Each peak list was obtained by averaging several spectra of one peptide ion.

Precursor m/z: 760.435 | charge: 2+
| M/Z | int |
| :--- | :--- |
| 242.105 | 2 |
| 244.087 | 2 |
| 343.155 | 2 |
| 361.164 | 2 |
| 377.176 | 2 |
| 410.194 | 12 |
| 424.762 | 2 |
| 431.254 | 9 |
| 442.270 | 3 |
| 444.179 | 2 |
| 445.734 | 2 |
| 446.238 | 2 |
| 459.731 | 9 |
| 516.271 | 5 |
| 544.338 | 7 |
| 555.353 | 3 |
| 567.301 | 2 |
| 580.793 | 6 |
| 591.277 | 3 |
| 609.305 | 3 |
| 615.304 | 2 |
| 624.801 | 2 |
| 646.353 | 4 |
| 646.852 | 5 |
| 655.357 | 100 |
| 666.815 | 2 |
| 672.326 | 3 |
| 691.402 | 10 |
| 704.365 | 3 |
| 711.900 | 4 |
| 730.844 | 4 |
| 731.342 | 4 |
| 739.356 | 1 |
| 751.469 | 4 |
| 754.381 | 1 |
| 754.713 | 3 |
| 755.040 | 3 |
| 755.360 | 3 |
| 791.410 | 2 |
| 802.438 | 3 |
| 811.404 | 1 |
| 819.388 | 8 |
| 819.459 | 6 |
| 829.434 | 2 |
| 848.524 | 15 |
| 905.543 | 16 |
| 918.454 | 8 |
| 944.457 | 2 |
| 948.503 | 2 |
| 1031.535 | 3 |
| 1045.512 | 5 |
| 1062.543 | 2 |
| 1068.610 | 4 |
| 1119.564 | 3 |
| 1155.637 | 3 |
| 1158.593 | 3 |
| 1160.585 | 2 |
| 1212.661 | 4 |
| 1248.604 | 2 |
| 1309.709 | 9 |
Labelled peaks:
442.270  y4
555.353  y5
751.469  y7
848.524  y8
424.762  y8++
905.543  y9
1068.610  y10
1155.637  y11
1212.661  y12
1309.709  y13
655.357  y13++
711.900  y14++
615.304  b6
672.326  b7
646.353  y13-H2O++
242.105  internal PGS
646.852  y13-H2O++ isotope
Proposed sequence: PIPGSYGPPVLGPLR
Probability: 0.99
Calculated monoisotopic mass: 1518.8558 Da
Explained intensity: 54%
Cleavages seen: 10 of 14
Stretches of unproven order: P9-V10, G12-R15

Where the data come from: The sample material stems from Zea mays. The data were collected using CID fragmentation.